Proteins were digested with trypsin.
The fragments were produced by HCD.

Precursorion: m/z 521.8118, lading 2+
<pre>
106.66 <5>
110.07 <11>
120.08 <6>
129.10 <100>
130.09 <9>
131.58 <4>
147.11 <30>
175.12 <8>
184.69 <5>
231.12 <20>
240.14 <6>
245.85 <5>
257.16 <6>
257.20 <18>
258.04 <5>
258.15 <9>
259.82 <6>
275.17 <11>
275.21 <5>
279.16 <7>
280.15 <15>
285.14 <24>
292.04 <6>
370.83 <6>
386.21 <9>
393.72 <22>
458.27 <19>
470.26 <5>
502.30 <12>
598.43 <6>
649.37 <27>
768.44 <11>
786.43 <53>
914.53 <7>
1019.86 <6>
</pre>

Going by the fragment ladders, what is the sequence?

Precursor (2+) at m/z 521.8118: neutral mass 1041.609 Da.

The y series is read from the C-terminus and starts from water plus a proton (19.018):
y1 147.11: +128.09 = K
y2 275.17: +128.06 = Q
y4 502.30: +227.13 = maybe A + R, or L/I + N, or Q + V; order not shown
y5 649.37: +147.07 = F
y6 786.43: +137.06 = H
y7 914.53: +128.10 = K
Step from the final y ion to the whole peptide (MH+): 128.09 = K

So far the sequence reads KKHF(227.13 Da)QK, with masses in place of the unread parts.

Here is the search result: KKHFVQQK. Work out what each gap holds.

The gap of 227.13 is VQ, calculated 227.127.
Total: 1041.608 Da calculated, 1041.609 Da from the precursor.

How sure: 0.99
Peak assignments: [(110.07, "Imm-H"), (120.08, "Imm-F"), (129.10, "y1-H2O"), (130.09, "y1-NH3"), (147.11, "y1"), (257.16, "y2-H2O"), (257.20, "b2"), (258.15, "y2-NH3"), (275.17, "y2"), (285.14, "internal-HF"), (386.21, "y3-NH3"), (393.72, "y6^2"), (502.30, "y4"), (649.37, "y5"), (786.43, "y6"), (914.53, "y7")]